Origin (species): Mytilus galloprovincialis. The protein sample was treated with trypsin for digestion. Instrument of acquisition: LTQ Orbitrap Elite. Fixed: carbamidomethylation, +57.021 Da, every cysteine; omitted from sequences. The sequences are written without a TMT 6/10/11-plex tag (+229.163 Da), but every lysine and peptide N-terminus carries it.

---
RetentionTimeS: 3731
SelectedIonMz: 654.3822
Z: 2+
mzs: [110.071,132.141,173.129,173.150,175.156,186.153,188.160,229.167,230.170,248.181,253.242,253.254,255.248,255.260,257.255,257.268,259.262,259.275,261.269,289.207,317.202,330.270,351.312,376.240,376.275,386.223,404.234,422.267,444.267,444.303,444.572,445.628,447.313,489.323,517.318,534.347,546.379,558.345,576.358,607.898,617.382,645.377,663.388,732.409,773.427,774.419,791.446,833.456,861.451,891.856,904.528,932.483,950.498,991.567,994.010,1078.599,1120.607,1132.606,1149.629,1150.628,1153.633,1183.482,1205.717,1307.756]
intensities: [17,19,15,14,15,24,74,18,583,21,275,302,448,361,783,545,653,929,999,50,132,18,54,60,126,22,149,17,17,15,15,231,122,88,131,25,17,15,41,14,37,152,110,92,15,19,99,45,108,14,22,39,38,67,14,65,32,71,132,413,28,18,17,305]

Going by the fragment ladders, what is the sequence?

Taking the precursor at m/z 654.3822 with its charge of 2+, we get a neutral mass of 1306.750 Da.

From the C-terminus, the y series, with water plus one proton (19.018) as its origin:
y1 376.275: +357.257 = K(+229.16)
y2 447.313: +71.038 = A
y3 576.358: +129.045 = E
y4 663.388: +87.030 = S
y5 791.446: +128.058 = Q
y6 904.528: +113.082 = L/I
y7 991.567: +87.039 = S
Last y -> MH+ (whole peptide): 316.19 = S with the terminal +229.16

Start at 1.007 (a proton) and follow the b series from the N-terminus:
b1 317.202: +316.195 = S with the terminal +229.16
b2 404.234: +87.032 = S
b3 517.318: +113.084 = L/I
b4 645.377: +128.059 = Q
b5 732.409: +87.032 = S
b6 861.451: +129.042 = E
b7 932.483: +71.032 = A
Remaining mass between the last b ion and MH+ - H2O: 357.26 = K(+229.16)

The sequence assigned to this spectrum is SSLQSEAK, and its computed mass is 1306.750 Da. Telling L from I takes more than these masses.

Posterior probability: 0.99
Annotated peaks: whole tag at 230.170, a1 at 289.207, b1 at 317.202, a2 at 376.240, y1 at 376.275, b2-H2O at 386.223, b2 at 404.234, y2 at 447.313, a3 at 489.323, b3 at 517.318, y3-H2O at 558.345, y3 at 576.358, a4 at 617.382, b4 at 645.377, y4 at 663.388, b5 at 732.409, y5-NH3 at 774.419, y5 at 791.446, a6 at 833.456, b6 at 861.451, y6 at 904.528, b7 at 932.483, y7 at 991.567, p at 1307.756